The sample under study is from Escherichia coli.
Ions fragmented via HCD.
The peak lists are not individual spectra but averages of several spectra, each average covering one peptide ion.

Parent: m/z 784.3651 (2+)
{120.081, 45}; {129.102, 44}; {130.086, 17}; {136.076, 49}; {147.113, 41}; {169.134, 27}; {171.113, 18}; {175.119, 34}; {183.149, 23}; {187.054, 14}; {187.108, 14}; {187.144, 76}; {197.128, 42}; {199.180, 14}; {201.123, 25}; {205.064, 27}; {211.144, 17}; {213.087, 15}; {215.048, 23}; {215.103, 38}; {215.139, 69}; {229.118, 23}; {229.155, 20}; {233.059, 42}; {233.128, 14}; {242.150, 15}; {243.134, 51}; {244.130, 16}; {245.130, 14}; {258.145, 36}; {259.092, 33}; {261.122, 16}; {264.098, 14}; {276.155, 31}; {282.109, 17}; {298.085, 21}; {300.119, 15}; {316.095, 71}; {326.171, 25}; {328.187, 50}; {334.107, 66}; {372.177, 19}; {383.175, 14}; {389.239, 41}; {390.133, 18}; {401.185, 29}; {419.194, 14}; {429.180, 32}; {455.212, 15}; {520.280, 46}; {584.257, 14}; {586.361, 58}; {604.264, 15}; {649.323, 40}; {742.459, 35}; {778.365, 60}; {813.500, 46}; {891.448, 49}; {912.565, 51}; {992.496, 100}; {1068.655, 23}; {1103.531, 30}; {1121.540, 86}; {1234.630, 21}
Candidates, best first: {"ECTLETLEEMLEK": "secure, 99%"}
Modified residues: none
Chemical formula: C65H110N14O26S2
Matched intensity: 58%
Species: Escherichia coli
Residues whose order the peaks leave open: E1-C2
Explained peaks: 992.496 [y8], 1121.540 [y9], 187.144 [internal TL-CO], 316.095 [b3-H2O], 215.139 [internal TL], 334.107 [b3], 778.365 [y6], 243.134 [internal LE], 891.448 [y7], 520.280 [y4], 129.102 [y1-H2O], 233.059 [b2], 197.128 [internal TL-H2O], 147.113 [y1], 389.239 [y3], 649.323 [y5], 258.145 [y2-H2O], 259.092 [internal EE], 429.180 [b4-H2O], 276.155 [y2], 1103.531 [y9-H2O], 205.064 [a2], 215.048 [b2-H2O], 1234.630 [y10], 372.177 [internal LEE], 390.133 [internal EEM], 130.086 [y1-NH3], 245.130 [internal ML]